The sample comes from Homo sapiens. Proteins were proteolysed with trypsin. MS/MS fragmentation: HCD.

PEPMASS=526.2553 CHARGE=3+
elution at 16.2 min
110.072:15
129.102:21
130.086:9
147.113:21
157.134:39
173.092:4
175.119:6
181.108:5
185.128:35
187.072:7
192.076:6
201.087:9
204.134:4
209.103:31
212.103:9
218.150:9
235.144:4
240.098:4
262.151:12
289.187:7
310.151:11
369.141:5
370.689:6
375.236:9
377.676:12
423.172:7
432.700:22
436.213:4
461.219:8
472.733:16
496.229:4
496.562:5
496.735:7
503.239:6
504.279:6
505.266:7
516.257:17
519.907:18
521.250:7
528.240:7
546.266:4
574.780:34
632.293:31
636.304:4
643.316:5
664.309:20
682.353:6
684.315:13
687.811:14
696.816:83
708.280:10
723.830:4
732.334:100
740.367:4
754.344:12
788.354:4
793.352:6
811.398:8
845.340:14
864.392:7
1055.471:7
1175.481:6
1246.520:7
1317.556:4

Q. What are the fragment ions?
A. [(129.102, "y1-H2O+"), (130.086, "y1-NH3+"), (147.113, "y1+"), (157.134, "a2+"), (173.092, "AE-CO internal"), (185.128, "b2+"), (201.087, "AE internal"), (218.150, "y2+"), (289.187, "y3+"), (496.735, "y9++"), (505.266, "y5+"), (528.240, "b10-NH3++"), (546.266, "y10++"), (574.780, "y11++"), (632.293, "y12++"), (687.811, "y13-H2O++"), (696.816, "y13++"), (732.334, "y14++"), (1055.471, "b10-NH3+")]

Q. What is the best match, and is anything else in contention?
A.
- IAEN(deam)GVSERDSEAAK	high, 99%

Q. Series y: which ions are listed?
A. y1, y2, y3, y5, y9, y10, y11, y12, y13 and y14.

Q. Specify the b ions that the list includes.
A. b2.

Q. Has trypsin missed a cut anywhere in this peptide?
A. Missed cleavage count: 1; located after R9.